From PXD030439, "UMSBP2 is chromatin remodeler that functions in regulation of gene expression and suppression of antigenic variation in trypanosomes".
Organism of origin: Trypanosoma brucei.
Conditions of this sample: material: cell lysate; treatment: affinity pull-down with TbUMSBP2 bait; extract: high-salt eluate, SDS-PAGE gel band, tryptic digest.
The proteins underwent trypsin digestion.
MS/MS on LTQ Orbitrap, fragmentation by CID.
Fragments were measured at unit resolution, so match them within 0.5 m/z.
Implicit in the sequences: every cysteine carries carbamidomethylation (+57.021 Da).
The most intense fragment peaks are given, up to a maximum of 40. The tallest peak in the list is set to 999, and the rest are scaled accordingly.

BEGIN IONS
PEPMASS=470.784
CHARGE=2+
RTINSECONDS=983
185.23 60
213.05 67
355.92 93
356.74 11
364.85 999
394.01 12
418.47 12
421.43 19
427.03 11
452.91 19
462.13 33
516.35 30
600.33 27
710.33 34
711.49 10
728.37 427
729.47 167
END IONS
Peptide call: VIPDRVNK
Conf.: 90%
Elemental formula: C41H73N13O12; Explained intensity: 92%; Cleavages seen: 2 of 7; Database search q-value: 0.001; Organism: Trypanosoma brucei; Precursor neutral mass: 939.553 Da; Order not shown by the fragments: V1-I2, P3-D4, R5-K8
Peak assignments: a2 at 185.23; b2 at 213.05; y6-H2O^2+ at 355.92; y6^2+ at 364.85; y4 at 516.35; y6-H2O at 710.33; y6 at 728.37; y6 13C at 729.47